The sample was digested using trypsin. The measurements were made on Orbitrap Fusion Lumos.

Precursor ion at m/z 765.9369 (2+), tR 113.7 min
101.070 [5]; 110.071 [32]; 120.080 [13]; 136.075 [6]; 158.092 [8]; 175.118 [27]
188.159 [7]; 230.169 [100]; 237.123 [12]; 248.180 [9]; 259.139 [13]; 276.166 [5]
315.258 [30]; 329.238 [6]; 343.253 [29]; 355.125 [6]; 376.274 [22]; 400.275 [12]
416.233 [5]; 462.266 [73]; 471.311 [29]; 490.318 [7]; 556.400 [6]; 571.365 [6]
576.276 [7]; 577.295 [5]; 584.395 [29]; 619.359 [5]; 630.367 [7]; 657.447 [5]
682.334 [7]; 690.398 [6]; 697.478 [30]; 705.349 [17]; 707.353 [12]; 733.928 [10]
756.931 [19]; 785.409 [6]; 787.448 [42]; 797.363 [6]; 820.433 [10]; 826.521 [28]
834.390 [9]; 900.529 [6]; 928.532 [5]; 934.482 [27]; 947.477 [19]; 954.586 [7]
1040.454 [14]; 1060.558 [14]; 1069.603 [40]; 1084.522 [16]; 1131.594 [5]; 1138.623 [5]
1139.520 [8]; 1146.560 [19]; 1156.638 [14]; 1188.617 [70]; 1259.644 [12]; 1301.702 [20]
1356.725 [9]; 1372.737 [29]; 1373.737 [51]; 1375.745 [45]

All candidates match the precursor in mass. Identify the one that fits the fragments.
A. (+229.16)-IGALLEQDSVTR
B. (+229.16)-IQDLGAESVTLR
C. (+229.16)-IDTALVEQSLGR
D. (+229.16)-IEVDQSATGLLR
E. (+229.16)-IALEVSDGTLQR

Select A ((+229.16)-IGALLEQDSVTR). A count of matched b and y ions gives 19 for A, 5 for B, 4 for C, 4 for D and 3 for E.

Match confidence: very strong, 99%
Assigned peaks: y1 = 175.118; y2 = 276.166; y4 = 462.266; y5 = 577.295; y6 = 705.349; y7 = 834.390; y8 = 947.477; y9 = 1060.558; y10 = 1131.594; y11 = 1188.617; b1 = 343.253; b2 = 400.275; b3 = 471.311; b4 = 584.395; b5 = 697.478; b6 = 826.521; b7 = 954.586; b8 = 1069.603; b9 = 1156.638; y1-NH3 = 158.092; y2-NH3 = 259.139; b9-H2O = 1138.623; a1 = 315.258; a4 = 556.400; precursor-H2O^2 = 756.931; imm Q = 101.070; whole tag = 230.169